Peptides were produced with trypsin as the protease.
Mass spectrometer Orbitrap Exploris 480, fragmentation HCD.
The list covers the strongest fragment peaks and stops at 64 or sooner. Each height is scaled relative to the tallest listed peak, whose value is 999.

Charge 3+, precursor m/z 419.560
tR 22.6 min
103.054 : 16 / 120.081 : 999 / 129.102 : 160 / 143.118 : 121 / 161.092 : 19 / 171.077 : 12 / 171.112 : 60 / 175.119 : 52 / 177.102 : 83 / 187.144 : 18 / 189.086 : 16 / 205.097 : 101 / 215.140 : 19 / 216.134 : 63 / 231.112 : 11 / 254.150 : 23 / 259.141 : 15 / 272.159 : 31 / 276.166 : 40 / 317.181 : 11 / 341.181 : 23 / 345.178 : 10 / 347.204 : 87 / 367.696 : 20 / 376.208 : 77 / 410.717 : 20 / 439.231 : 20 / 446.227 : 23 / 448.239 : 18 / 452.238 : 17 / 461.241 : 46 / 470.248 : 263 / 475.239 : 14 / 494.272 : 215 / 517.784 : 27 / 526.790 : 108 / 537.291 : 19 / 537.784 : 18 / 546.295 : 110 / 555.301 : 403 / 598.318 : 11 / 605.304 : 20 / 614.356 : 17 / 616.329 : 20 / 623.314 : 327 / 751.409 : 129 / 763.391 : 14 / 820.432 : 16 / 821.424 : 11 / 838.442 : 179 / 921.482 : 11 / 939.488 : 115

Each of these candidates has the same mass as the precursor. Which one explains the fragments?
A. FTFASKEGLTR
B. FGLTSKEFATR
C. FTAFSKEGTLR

It's B: FGLTSKEFATR. Looking at matched b and y ions, we get 3 for A, 14 for B and 2 for C.

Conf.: 99%
Marked peaks: {"immonium F": 120.08, "GL-CO internal": 143.12, "TS-CO internal": 161.09, "TS-H2O internal": 171.08, "GL internal": 171.11, "y1": 175.12, "a2": 177.10, "LT-CO internal": 187.14, "TS internal": 189.09, "b2": 205.10, "LT internal": 215.14, "SK internal": 216.13, "GLT-H2O internal": 254.15, "y2-NH3": 259.14, "GLT internal": 272.16, "y2": 276.17, "TSK internal": 317.18, "SKE internal": 345.18, "y3": 347.20, "y6-NH3++": 367.70, "y6++": 376.21, "y7-H2O++": 410.72, "TSKE internal": 446.23, "y8-H2O++": 461.24, "y8++": 470.25, "y4": 494.27, "y9-H2O++": 517.78, "y9++": 526.79, "y10-H2O++": 546.30, "y10++": 555.30, "y5-H2O": 605.30, "y5": 623.31, "y6": 751.41, "b7": 763.39, "y7-H2O": 820.43, "y7": 838.44, "y8-H2O": 921.48, "y8": 939.49}